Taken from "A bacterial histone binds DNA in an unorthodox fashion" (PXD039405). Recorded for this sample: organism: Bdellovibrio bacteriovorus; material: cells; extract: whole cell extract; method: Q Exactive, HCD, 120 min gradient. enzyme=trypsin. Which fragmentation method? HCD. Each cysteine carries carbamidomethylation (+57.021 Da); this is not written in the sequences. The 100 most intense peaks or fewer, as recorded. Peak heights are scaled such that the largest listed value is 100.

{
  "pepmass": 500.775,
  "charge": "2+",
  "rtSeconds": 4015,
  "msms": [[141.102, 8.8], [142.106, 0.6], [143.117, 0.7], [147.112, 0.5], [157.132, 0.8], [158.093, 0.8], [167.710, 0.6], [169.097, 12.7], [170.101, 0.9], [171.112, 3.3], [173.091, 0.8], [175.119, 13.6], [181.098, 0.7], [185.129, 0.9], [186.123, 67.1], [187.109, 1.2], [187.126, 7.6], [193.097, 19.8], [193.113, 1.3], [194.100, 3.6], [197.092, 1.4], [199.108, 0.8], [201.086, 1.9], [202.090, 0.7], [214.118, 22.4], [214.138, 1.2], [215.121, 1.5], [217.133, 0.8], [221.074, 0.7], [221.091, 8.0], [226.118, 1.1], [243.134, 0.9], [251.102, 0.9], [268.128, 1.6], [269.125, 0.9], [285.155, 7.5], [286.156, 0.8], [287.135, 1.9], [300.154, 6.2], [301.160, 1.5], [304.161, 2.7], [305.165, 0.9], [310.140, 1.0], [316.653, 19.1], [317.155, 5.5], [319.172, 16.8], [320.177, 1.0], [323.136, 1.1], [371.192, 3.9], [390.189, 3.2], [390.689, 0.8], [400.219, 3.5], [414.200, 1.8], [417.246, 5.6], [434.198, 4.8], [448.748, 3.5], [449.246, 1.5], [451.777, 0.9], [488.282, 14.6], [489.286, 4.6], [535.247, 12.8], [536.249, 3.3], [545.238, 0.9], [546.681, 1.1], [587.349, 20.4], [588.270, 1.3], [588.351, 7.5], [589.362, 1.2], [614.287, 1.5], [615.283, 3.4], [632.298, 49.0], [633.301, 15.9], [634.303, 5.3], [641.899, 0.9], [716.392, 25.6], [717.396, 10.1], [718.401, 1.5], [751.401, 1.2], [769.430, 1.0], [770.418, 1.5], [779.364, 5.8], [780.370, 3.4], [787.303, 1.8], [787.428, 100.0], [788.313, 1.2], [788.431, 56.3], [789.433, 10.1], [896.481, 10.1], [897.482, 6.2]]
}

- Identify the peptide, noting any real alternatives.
  NVAEVALER
Confidence: 99%
Other contenders: none

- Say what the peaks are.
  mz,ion
787.428,y7
186.123,a2
788.431,y7+i
716.392,y6
214.118,b2
587.349,y5
488.282,y4
175.119,y1
789.433,y7+2i
717.396,y6+i
187.126,a2+i
285.155,b3
588.351,y5+i
300.154,int(VAE)
417.246,y3
489.286,y4+i
371.192,int(AEVA)
400.219,y3-NH3
171.112,int(VA)
304.161,y2
287.135,y2-NH3
201.086,int(AE)
414.200,b4
268.128,b3-NH3
301.160,int(VAE)+i
718.401,y6+2i
215.121,b2+i
197.092,b2-NH3
243.134,int(LE)
305.165,y2+i
185.129,int(AL)
286.156,b3+i
173.091,int(AE-CO)
158.093,y1-NH3
157.132,int(AL-CO)
143.117,int(VA-CO)
Probably co-isolated: GYFPTDGSR [z=2] - b2 221.091, y3 319.172, y4 434.198, y5 535.247, y6 632.298, y7 779.364